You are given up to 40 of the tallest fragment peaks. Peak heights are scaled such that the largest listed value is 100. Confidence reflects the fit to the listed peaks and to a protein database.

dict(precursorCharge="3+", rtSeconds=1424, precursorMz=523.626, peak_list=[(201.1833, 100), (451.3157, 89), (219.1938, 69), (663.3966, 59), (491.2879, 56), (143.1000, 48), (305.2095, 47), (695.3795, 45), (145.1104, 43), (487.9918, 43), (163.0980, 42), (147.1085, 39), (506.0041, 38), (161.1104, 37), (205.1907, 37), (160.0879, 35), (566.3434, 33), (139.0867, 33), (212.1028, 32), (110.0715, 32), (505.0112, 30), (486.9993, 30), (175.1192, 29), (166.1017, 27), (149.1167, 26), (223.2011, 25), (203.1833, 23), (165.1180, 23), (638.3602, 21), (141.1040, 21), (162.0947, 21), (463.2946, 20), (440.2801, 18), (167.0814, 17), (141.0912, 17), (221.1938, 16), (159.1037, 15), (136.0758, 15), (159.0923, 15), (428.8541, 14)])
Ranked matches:
1. [iTRAQ8plex]-WFGPNPDK[iTRAQ8plex] (prob. 0.99)
Chemical formula: C60[13C]14H109N17[15N]2O18; Share of listed intensity explained: 28%; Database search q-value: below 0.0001; Precursor neutral mass: 1567.856 Da; Order taken from the database: P4-N5
Ion assignments:
mz,ion
451.3157,y1
663.3966,y3
491.2879,b1
305.2095,tag ion
695.3795,b3
566.3434,y2
638.3602,b2
463.2946,a1
159.0923,imm. W

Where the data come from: The sample was prepared from Acanthochromis polyacanthus. Experimental condition: material: whole brain; time: juvenile, 5 weeks old; extract: protein, tryptic peptides, SCX fractionated; mixed channels: control and elevated CO2 (short-term, long-term, inter-generational) for sensitive and tolerant parental phenotypes. The protease used was trypsin. Instrument used: Q Exactive HF.